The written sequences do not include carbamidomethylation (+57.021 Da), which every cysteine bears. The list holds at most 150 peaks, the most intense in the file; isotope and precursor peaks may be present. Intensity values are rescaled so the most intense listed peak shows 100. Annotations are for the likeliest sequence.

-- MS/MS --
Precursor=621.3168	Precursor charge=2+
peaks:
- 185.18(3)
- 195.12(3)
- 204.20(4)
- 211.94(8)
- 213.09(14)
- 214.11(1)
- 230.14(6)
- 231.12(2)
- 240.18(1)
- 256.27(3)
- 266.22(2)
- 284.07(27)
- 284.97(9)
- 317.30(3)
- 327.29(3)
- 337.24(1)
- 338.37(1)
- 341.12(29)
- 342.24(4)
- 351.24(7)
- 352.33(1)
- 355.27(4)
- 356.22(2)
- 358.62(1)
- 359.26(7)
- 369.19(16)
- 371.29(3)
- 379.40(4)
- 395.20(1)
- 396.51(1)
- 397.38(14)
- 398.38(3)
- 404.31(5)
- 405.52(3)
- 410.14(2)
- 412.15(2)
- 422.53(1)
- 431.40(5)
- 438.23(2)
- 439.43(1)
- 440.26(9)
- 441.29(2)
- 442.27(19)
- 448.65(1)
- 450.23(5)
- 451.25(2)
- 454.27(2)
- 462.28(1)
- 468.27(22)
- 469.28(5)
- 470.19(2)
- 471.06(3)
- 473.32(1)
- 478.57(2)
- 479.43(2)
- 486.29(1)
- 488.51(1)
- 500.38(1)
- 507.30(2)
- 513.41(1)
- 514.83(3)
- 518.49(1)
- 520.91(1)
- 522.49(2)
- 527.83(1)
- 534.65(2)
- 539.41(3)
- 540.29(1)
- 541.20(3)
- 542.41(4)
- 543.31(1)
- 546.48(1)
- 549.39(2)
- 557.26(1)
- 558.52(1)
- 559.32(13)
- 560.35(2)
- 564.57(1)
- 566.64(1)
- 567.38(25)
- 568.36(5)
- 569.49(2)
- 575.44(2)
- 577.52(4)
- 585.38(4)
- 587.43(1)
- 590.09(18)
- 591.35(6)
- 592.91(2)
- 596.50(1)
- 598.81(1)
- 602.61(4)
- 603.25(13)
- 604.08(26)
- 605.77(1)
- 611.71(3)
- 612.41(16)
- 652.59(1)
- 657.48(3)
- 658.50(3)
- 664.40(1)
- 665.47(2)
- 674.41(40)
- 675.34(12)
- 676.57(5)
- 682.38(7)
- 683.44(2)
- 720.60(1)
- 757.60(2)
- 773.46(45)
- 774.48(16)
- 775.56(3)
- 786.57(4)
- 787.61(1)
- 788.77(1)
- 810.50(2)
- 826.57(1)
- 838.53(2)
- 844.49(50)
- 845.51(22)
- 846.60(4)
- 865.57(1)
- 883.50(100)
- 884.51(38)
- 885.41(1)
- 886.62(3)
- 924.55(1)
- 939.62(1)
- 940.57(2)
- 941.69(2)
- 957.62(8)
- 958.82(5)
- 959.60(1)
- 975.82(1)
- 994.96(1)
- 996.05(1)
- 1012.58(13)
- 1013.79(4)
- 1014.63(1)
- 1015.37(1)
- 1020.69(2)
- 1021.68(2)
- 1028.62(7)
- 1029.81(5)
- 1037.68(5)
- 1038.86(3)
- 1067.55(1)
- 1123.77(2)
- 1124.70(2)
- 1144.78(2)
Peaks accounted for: none made
Rank 1: unknown
Precursor neutral mass: 1240.619 Da

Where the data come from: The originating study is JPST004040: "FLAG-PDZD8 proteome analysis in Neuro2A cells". The sample derives from Mus musculus. The sample: strain: Neuro2A; material: cells; extract: anti-FLAG immunoprecipitate, SDS-PAGE gel. Protein cleavage by trypsin. The instrument in this experiment was LTQ Orbitrap. MS2 resolution: low (0.5 m/z tolerance).